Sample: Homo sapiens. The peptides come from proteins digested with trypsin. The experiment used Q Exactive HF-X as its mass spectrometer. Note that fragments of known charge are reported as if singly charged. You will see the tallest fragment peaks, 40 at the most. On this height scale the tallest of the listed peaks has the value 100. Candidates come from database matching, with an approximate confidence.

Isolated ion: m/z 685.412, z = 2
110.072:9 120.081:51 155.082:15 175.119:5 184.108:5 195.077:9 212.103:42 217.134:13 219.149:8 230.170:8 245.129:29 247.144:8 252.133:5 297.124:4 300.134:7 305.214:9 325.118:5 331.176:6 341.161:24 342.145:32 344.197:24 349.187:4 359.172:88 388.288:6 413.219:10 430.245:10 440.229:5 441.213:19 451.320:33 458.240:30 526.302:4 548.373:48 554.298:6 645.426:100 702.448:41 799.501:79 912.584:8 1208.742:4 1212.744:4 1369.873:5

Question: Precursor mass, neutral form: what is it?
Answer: With 1.00728 as the proton mass, (m/z − 1.00728) × 2 = 1368.809 Da.

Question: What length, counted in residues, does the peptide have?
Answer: Peptide length = 10 residues.

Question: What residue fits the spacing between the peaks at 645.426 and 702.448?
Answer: The observed gap, 57.022, agrees with the residue mass of glycine (G), 57.021.

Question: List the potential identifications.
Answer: NPFVLPGPPK[TMTpro] (prob. 99%)

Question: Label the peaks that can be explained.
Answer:
451.320  y1
548.373  y2
645.426  y3
702.448  y4
799.501  y5
912.584  y6
212.103  b2
359.172  b3
458.240  b4
195.077  b2-NH3
341.161  b3-H2O
342.145  b3-NH3
440.229  b4-H2O
441.213  b4-NH3
554.298  b5-NH3
184.108  a2
331.176  a3
430.245  a4
155.082  int PG
217.134  int PF-CO
219.149  int FV-CO
245.129  int PF
247.144  int FV
252.133  int PGP
344.197  int PFV
349.187  int PGPP
120.081  imm. F
305.214  cleaved tag